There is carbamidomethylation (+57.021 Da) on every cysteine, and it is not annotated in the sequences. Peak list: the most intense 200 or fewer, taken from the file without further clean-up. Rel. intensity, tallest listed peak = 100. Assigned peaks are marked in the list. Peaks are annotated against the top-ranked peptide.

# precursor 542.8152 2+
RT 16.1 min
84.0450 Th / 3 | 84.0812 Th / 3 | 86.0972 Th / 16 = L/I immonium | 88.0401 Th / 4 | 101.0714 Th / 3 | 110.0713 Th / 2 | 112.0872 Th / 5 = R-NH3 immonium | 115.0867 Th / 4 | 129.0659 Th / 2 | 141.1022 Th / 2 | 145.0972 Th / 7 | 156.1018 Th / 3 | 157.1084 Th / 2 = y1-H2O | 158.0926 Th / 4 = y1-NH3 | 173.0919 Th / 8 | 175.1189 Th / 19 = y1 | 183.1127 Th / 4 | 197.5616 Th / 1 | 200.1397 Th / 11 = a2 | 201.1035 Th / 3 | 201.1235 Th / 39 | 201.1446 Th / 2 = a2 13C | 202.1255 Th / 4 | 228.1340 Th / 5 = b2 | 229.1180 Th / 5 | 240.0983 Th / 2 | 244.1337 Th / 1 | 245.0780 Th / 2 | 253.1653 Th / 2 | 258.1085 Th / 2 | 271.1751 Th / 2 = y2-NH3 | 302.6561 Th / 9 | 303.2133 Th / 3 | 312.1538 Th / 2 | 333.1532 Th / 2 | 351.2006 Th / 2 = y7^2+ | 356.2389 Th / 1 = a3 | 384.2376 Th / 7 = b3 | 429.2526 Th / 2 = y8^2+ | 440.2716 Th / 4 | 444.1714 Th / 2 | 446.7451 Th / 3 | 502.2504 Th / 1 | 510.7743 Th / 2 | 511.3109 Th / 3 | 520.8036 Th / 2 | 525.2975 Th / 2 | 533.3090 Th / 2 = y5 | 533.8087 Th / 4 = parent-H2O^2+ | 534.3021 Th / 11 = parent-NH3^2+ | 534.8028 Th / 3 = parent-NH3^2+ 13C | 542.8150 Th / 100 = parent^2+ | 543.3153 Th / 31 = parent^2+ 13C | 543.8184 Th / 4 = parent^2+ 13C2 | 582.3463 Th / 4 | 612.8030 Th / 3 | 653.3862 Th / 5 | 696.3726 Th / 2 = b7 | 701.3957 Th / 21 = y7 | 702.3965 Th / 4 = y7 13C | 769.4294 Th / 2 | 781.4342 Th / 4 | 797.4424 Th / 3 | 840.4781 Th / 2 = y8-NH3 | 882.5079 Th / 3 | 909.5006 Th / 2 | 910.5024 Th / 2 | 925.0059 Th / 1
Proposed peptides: {"NLRPAGSTLR": 0.98}
PTMs: none
Chemical formula: C45H81N17O14
Calculated mass: 1083.6149 Da
Error: +0.9 ppm
Bonds covered: 5 of 9
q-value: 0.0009
Source protein: Synaptic glycoprotein sc2 (EmuJ_001150000, A0A068YFZ0)
Protein positions: 219-228
Protein's organism: Echinococcus multilocularis
Observed mass: 1083.616 Da
Stretches of unproven order: N1-L2, P4-A5, G6-S7, T8-L9
Likely interfering peptide: DITAADEQQAAAHKR (3+), giving b2 229.1180, y2 303.2133, y3 440.2716, y4 511.3109, y5 582.3463, y6 653.3862, y8 909.5006

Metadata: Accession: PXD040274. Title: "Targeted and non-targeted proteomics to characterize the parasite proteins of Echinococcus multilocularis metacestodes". The sample derives from Echinococcus multilocularis. Sample details: material: metacestode vesicle tissue; method: nanoLC C18, Q Exactive, data-dependent label-free. Proteins were cut into peptides with trypsin. Which fragmentation method? HCD.